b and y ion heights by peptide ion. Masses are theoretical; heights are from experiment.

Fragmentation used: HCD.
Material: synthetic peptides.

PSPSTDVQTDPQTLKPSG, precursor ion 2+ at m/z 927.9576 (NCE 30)
163.071	2	y2+
185.092	35	b2+
260.124	100	y3+
369.177	9	b4+
388.219	51	y4+
470.225	3	b5+
501.303	5	y5+
585.251	20	b6+
602.351	12	y6+
684.320	20	b7+
812.378	14	b8+
827.462	82	y8+
835.915	43	y16++
879.431	8	y17++
913.426	8	b9+
942.489	11	y9+
1028.453	52	b10+
1043.537	15	y10+
1171.595	20	y11+
1253.564	4	b12+
1270.664	12	y12+
1354.612	5	b13+
1385.691	5	y13+
1467.696	6	b14+
1486.738	5	y14+
1573.770	4	y15+
1595.791	3	b15+

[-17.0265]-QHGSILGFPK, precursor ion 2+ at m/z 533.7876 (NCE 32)
147.113	10	y1+
244.166	100	y2+
249.098	65	b2+
306.120	18	b3+
391.234	9	y3+
393.152	31	b4+
448.255	24	y4+
506.236	27	b5+
561.340	24	y5+
619.320	15	b6+
674.424	9	y6+
676.341	31	b7+
761.456	9	y7+
818.477	43	y8+
823.410	10	b8+

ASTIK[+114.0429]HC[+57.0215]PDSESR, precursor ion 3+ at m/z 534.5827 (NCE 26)
159.076	22	b2+
262.151	18	y2+
345.656	30	y6++
456.721	20	b7++
478.226	20	y4+
494.201	26	y8++
615.270	85	y9++
670.799	12	b11++
671.812	45	y10++
690.305	49	y6+
722.336	100	y11++
765.852	36	y12++

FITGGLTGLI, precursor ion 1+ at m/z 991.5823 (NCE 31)
245.186	11	y2+
261.160	24	b2+
362.207	21	b3+
403.255	10	y4+
419.229	22	b4+
476.250	100	b5+
589.334	38	b6+
690.382	29	b7+
731.430	13	y8+
747.404	54	b8+
860.488	23	b9+

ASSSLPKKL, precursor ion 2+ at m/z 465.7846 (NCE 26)
132.102	13	y1+
159.076	38	b2+
243.176	1	y4++
246.108	2	b3+
260.197	23	y2+
299.718	2	y5++
333.140	6	b4+
343.234	6	y6++
386.750	69	y7++
388.292	6	y3+
430.266	75	y8++
446.225	6	b5+
485.345	100	y4+
598.429	19	y5+
685.461	34	y6+
772.493	67	y7+
799.467	13	b8+
859.525	15	y8+

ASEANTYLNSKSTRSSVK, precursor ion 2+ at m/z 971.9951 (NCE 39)
147.113	20	y1+
159.076	31	b2+
246.181	7	y2+
288.119	68	b3+
333.213	5	y3+
359.156	23	b4+
420.245	9	y4+
473.199	9	b5+
547.302	12	y10++
574.247	16	b6+
576.346	8	y5+
677.394	18	y6+
685.375	8	y12++
764.426	56	y7+
828.439	9	y15++
892.521	31	y8+
979.553	60	y9+
1093.596	100	y10+
1206.680	91	y11+
1369.743	55	y12+
1470.791	29	y13+
1584.834	17	y14+

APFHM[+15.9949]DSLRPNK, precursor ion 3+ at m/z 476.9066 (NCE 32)
147.113	40	y1+
169.097	27	b2+
261.156	2	y2+
316.166	2	b3+
357.716	32	y6++
358.208	19	y3+
415.230	5	y7++
453.224	100	b4+
488.748	17	y8++
514.310	12	y4+
536.256	3	b9++
557.277	95	y9++
627.394	7	y5+
630.811	65	y10++
641.803	5	b11++
714.426	21	y6+
715.287	3	b6+
829.453	17	y7+
976.488	19	y8+

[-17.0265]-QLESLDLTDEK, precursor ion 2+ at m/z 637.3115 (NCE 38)
147.113	43	y1+
225.123	83	b2+
276.155	85	y2+
354.166	36	b3+
391.182	63	y3+
441.198	27	b4+
492.230	83	y4+
605.314	61	y5+
669.309	3	b6+
720.341	100	y6+
833.425	26	y7+
920.457	32	y8+
1049.500	2	y9+

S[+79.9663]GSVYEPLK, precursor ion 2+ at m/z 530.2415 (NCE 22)
147.113	13	y1+
225.027	9	b2+
260.197	2	y2+
312.059	32	b3+
357.250	39	y3+
374.716	1	y6++
411.128	9	b4+
418.232	1	y7++
486.292	23	y4+
574.191	5	b5+
649.356	100	y5+
703.233	4	b6+
748.424	59	y6+
835.456	8	y7+
913.370	2	b8+

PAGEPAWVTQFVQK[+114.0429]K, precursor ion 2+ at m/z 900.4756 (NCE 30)
147.113	3	y1+
169.097	29	b2+
226.119	24	b3+
355.161	100	b4+
389.251	21	y2+
452.214	6	b5+
517.309	16	y3+
523.251	14	b6+
616.378	17	y4+
639.354	3	y9++
709.330	19	b7+
723.399	44	y11++
763.446	23	y5+
787.920	3	y12++
808.399	16	b8+
816.431	5	y13++
827.423	3	b14++
851.949	2	y14++
909.446	4	b9+
992.552	53	y7+
1037.505	5	b10+
1091.621	45	y8+
1184.573	4	b11+
1277.700	26	y9+
1283.642	5	b12+
1348.737	13	y10+
1411.700	3	b13+
1445.790	75	y11+
1631.854	4	y13+

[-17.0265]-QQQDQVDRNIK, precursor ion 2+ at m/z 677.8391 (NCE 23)
147.113	62	y1+
240.098	10	b2+
260.197	22	y2+
368.156	29	b3+
436.751	100	y7++
483.183	40	b4+
491.223	19	b8++
494.265	25	y8++
530.341	94	y4+
548.244	12	b9++
558.294	18	y9++
604.786	33	b10++
611.242	31	b5+
645.368	37	y5+
710.310	29	b6+
744.436	25	y6+
872.495	25	y7+
981.438	12	b8+
987.522	11	y8+
1095.481	69	b9+
1208.565	83	b10+

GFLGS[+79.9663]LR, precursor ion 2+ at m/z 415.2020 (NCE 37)
175.119	100	y1+
205.097	36	b2+
288.203	45	y2+
512.223	7	y4+
625.307	5	y5+